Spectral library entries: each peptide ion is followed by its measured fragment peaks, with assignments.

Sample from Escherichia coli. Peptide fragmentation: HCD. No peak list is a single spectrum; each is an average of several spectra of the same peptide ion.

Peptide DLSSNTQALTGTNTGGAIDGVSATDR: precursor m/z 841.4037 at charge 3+
* 175.1203 = 0.22 [y1]
* 183.1509 = 0.03
* 198.0888 = 0.04
* 201.1248 = 0.40 [a2]
* 215.1411 = 0.03 [internal LT]
* 217.1365 = 0.03
* 226.1206 = 0.03 [internal GVS-H2O]
* 227.1777 = 0.04
* 229.1201 = 0.21 [b2]
* 229.1567 = 0.75
* 230.1161 = 0.09 [internal TQ]
* 233.1299 = 0.10
* 244.1315 = 0.03 [internal GVS]
* 245.1307 = 0.07
* 261.1260 = 0.14
* 287.1380 = 0.04 [internal TGGA]
* 290.1488 = 0.05 [y2]
* 298.1425 = 0.05 [b3-H2O]
* 302.1527 = 0.07
* 313.1907 = 0.04 [internal QAL]
* 316.1531 = 0.09 [b3]
* 337.2263 = 0.08
* 338.2287 = 0.12
* 356.1594 = 0.04
* 360.1952 = 0.04
* 365.2221 = 0.15
* 366.2241 = 0.25
* 376.1871 = 0.13
* 376.2302 = 0.06
* 385.1742 = 0.05 [b4-H2O]
* 391.1963 = 0.09 [y3]
* 399.2071 = 0.03
* 454.2343 = 0.05
* 462.2332 = 0.12 [y4]
* 525.3460 = 0.07
* 530.3013 = 0.24
* 549.2663 = 0.50 [y5]
* 552.2815 = 0.09
* 568.2492 = 0.05
* 571.2550 = 0.05
* 578.3067 = 0.03
* 579.3090 = 0.07
* 583.3561 = 0.04
* 584.3599 = 0.04
* 594.3388 = 0.11
* 595.3317 = 0.31
* 596.3337 = 0.67
* 597.3364 = 0.70
* 600.2700 = 0.04 [b6-H2O]
* 610.3503 = 0.10
* 611.3514 = 0.16
* 612.3537 = 0.21
* 618.2786 = 0.07 [b6]
* 648.3352 = 0.08 [y6]
* 658.3199 = 0.04 [y14-H2O 2+]
* 659.3401 = 0.04
* 685.3259 = 0.04
* 705.3572 = 0.62 [y7]
* 729.3225 = 0.06
* 744.4071 = 0.08
* 746.3439 = 0.04 [b7]
* 755.3748 = 0.05
* 756.3654 = 0.05
* 782.3437 = 0.05
* 788.3810 = 0.04
* 799.3713 = 0.06 [b8-H2O]
* 800.3523 = 0.09 [b8-NH3]
* 802.3836 = 0.06
* 817.3737 = 0.09 [b8]
* 820.3852 = 1.00 [y8]
* 823.4586 = 0.05
* 824.4389 = 0.10
* 912.4547 = 0.05 [b9-H2O]
* 913.4413 = 0.07 [b9-NH3]
* 930.4636 = 0.06 [b9]
* 933.4690 = 0.48 [y9]
* 943.9937 = 0.18
* 996.5138 = 0.08
* 1004.5089 = 0.13 [y10]
* 1013.5015 = 0.05 [b10-H2O]
* 1031.5137 = 0.04 [b10]
* 1061.5280 = 0.23 [y11]
* 1088.6082 = 0.03
* 1118.5504 = 0.40 [y12]
* 1151.6180 = 0.07
* 1152.6241 = 0.11
* 1187.7014 = 0.07
* 1219.5969 = 0.12 [y13]
* 1316.6263 = 0.04 [y14-NH3]
* 1333.6517 = 0.06 [y14]
Certainty: 99%